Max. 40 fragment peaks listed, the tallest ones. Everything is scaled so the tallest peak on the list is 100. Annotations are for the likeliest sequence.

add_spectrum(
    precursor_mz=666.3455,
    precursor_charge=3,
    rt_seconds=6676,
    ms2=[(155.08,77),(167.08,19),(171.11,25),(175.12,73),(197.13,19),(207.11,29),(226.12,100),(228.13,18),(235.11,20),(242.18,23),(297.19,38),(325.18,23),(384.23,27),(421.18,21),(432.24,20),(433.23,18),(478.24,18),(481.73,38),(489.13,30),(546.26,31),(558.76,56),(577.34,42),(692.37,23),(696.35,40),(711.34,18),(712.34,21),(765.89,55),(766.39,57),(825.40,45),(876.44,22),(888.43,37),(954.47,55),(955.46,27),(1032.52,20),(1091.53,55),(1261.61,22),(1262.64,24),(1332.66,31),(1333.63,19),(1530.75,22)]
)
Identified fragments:
ion	m/z
y1+	175.12
y5+	577.34
y6+	692.37
y8+	954.47
y9+	1091.53
y9++	546.26
y11+	1261.61
y12+	1332.66
y14+	1530.75
y14++	765.89
b2+	155.08
b3+	226.12
b4+	325.18
b18++	876.44
a4+	297.19
int(AV)	171.11
int(GAV)	228.13
y14++ iso1	766.39
Call: PGAVAAPTAGLHFDDALFAR
Confidence in the match: 0.99
Alternatives: none close
Modifications: none | Molecular formula: C91H137N25O26 | Calculated mass: 1996.0167 Da | Error: -1.0 ppm | Matched intensity: 57% | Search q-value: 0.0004 | Measured neutral mass: 1996.015 Da

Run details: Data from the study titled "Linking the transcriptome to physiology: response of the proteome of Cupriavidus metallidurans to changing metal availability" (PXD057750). Biological source: Cupriavidus metallidurans CH34. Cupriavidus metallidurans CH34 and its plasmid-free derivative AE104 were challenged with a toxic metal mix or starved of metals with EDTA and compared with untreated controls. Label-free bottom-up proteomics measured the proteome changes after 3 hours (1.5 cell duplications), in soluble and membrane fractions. The sample was digested using trypsin. MS2 spectra: HCD, acquired on Orbitrap Exploris 480.